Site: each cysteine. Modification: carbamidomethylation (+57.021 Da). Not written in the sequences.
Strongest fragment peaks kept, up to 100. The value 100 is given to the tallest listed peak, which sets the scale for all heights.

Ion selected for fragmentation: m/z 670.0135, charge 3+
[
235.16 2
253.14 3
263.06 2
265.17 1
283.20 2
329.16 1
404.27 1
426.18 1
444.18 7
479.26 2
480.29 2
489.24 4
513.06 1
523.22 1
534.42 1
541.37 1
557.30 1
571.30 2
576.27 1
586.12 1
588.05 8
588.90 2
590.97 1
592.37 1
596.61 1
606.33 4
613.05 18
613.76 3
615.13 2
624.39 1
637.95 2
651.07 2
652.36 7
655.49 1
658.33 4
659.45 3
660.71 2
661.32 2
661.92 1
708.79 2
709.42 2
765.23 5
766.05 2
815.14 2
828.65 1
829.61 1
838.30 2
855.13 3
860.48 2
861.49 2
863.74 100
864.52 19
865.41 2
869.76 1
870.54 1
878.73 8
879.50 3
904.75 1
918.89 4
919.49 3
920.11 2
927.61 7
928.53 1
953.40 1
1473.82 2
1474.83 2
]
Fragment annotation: y2 (253.14) | b5 (479.26) | y12^2+ (708.79) | y6 (709.42) | y15^2+ (863.74) | b16^2+ (878.73)
Call: GPQPVLVHVKDENDQVPH
Match probability: 99%
Modified residues: none | Precursor error: +0.6 ppm | Cleavages seen: 5 of 17 | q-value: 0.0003 | From protein: Cadherin-16 (CDH16, O75309) | Organism: Homo sapiens | Observed mass: 2007.019 Da | Cleavage: one end was not made by the enzyme

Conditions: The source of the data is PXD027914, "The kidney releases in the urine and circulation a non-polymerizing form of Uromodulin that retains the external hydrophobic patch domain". The sample was taken from Homo sapiens. Experimental condition: method: Orbitrap Fusion Lumos, chymotrypsin digest, CID. The proteins underwent chymotrypsin digestion. Fragmented by CID. The fragment scans are low resolution (about ±0.5 m/z).